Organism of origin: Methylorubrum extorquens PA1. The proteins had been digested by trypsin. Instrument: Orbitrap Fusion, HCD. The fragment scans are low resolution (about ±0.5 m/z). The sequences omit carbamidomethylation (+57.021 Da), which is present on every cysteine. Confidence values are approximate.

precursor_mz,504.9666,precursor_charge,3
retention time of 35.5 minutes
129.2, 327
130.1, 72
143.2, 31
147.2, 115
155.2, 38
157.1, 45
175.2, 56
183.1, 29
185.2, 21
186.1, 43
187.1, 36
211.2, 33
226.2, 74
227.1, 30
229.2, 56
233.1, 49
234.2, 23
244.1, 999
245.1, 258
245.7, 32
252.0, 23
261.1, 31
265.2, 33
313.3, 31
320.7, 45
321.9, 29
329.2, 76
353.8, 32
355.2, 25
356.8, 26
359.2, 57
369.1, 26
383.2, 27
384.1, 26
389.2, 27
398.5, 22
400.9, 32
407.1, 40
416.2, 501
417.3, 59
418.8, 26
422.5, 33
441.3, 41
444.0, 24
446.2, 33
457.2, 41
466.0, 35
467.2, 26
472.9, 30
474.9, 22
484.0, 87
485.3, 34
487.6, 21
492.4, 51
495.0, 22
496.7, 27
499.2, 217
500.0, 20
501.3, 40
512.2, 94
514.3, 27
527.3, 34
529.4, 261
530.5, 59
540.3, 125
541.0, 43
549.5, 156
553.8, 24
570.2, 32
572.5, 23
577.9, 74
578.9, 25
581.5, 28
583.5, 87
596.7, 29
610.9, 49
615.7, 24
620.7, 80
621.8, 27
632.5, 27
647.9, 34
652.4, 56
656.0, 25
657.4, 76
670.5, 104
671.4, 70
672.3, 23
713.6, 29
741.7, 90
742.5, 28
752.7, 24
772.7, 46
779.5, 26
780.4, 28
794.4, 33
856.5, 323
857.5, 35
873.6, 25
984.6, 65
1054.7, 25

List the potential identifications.
1. RIIEASADKLGIAR	99%

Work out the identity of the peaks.
* 175.2 = y1
* 359.2 = y3
* 416.2 = y4
* 529.4 = y5
* 657.4 = y6
* 383.2 = b3
* 512.2 = b4
* 583.5 = b5
* 741.7 = b7
* 856.5 = b8
* 549.5 = b10 2+
* 484.0 = b9-H2O 2+
* 540.3 = b10-H2O 2+
* 129.2 = a1
* 499.2 = p-H2O 3+
* 417.3 = y4 iso1
* 530.5 = y5 iso1
* 742.5 = b7 iso1
* 857.5 = b8 iso1

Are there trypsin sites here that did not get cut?
Cleavage did not occur after R1 and K9; the total is 2.

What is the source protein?
Beta-ketoacyl-[acyl-carrier-protein] synthase III (fabH, A0A1S1P7V4), residues 258 to 271.

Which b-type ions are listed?
b3, b4, b5, b7, b8 and b10.

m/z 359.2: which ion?
The ion observed at m/z 359.2 is y3. It represents the last 3 residues (IAR), charge 1+.